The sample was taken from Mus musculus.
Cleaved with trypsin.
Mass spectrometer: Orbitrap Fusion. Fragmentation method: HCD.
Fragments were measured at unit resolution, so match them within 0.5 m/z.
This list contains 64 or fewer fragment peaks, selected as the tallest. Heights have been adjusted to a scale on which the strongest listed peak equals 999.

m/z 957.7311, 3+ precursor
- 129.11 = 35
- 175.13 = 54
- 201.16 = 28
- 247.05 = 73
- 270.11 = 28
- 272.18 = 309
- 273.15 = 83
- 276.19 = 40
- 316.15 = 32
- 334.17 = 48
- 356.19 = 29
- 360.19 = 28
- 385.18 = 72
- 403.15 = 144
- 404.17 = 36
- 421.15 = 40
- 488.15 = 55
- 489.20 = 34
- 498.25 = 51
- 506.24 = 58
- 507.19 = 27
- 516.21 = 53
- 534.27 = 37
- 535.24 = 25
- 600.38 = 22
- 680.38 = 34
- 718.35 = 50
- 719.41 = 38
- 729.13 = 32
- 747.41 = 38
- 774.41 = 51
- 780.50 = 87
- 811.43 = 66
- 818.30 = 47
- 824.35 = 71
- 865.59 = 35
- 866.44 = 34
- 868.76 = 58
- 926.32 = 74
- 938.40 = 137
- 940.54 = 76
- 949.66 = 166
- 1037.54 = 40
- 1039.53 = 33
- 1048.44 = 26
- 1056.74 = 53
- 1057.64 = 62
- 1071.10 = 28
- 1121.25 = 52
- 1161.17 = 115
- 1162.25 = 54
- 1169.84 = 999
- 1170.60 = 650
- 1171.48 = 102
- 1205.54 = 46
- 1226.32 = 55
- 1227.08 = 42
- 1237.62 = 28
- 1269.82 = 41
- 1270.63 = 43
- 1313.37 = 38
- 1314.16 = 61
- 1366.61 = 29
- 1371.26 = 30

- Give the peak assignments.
  y1: 175.13
b2: 247.05
y2: 276.19
b3: 334.17
b4-H2O: 403.15
b4-H2O 13C: 404.17
b4: 421.15
b5-H2O: 516.21
b5: 534.27
y6: 680.38
y8: 824.35
y9: 938.40
y10: 1037.54
y20^2: 1121.25
y21^2: 1169.84
y22^2: 1226.32
y12: 1237.62
y23^2: 1269.82

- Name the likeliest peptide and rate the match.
  MDSSLPEEEEDEDKEAVNGSGSMETR
Certainty: 0.99

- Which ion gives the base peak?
  For m/z 1169.84, the assignment is y21^2: the last 21 residues (PEEEEDEDKEAVNGSGSMETR), charge 2+.

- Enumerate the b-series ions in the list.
  b2, b3, b4 and b5.

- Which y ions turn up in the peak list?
  y1, y2, y6, y8, y9, y10, y12, y20, y21, y22 and y23.